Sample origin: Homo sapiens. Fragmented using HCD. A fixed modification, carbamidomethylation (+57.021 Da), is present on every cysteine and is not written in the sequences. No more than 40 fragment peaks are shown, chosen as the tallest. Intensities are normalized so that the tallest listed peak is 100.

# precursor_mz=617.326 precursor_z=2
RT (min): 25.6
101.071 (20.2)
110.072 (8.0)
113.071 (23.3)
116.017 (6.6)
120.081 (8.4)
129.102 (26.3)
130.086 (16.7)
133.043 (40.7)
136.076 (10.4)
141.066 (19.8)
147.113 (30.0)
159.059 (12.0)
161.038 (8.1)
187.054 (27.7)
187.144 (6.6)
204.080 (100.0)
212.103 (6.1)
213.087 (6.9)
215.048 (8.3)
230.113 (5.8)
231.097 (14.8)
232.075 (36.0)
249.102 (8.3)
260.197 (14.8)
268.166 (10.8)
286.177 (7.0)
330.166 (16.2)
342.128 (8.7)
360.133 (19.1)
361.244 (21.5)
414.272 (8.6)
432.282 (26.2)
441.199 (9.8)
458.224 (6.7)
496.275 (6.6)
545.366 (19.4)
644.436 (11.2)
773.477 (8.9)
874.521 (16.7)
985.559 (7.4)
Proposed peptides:
- CAQTEVIATLK (0.99)
Molecular formula: C52H92N14O18S
Theoretical neutral mass: 1232.6435 Da
Matched intensity: 74%
Bond coverage: 9 of 10
Measured neutral mass: 1232.637 Da
Stretches of unproven order: C1-A2
Explained peaks: 101.071 = imm. Q | 129.102 = y(1)-H2O | 130.086 = y(1)-NH3 | 133.043 = a(1) | 147.113 = y(1) | 204.080 = a(2) | 212.103 = int(QT-H2O) | 213.087 = int(TE-H2O) | 230.113 = int(QT) | 231.097 = int(TE) | 232.075 = b(2) | 260.197 = y(2) | 268.166 = int(IAT-H2O) | 286.177 = int(IAT) | 330.166 = int(TEV) | 360.133 = b(3) | 361.244 = y(3) | 414.272 = y(4)-H2O | 432.282 = y(4) | 458.224 = int(QTEV) | 545.366 = y(5) | 644.436 = y(6) | 773.477 = y(7) | 874.521 = y(8) | 985.559 = y(9)-NH3